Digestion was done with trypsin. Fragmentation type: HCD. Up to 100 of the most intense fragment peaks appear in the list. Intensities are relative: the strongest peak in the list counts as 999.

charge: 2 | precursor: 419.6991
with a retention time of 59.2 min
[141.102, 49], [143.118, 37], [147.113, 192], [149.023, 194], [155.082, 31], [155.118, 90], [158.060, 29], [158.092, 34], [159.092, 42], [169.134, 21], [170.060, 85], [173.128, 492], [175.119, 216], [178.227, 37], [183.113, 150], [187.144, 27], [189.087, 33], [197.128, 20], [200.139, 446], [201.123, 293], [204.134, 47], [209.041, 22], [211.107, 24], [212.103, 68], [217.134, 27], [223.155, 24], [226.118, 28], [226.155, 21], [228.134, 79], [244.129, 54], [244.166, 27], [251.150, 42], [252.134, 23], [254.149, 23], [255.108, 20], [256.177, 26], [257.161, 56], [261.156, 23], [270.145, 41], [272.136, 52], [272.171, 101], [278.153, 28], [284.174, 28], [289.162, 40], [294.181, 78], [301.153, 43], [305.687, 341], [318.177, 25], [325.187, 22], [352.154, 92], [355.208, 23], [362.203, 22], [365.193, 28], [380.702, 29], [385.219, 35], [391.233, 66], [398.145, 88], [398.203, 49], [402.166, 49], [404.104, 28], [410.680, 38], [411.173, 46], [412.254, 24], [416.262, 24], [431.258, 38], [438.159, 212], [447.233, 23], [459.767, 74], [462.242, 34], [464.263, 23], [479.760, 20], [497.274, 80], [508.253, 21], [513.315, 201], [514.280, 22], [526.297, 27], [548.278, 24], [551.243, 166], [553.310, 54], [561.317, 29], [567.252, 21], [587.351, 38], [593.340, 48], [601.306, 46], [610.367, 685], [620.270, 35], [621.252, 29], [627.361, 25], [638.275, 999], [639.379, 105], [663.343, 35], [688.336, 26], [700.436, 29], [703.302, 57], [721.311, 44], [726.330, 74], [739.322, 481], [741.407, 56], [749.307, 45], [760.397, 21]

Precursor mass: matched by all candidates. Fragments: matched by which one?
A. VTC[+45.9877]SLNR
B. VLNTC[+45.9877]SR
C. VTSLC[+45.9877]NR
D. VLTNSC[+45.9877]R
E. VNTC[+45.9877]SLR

C, namely VTSLC[+45.9877]NR. Matched b and y ions per candidate: 5 for A, 2 for B, 7 for C, 2 for D and 2 for E.

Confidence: confident, 99%
Identified fragments: 638.275 y5, 173.128 a2, 739.322 y6, 201.123 b2, 175.119 y1, 438.159 y3, 551.243 y4, 183.113 b2-H2O, 272.136 y2-NH3, 721.311 y6-H2O, 270.145 b3-H2O, 289.162 y2, 620.270 y5-H2O, 158.092 y1-NH3, 621.252 y5-NH3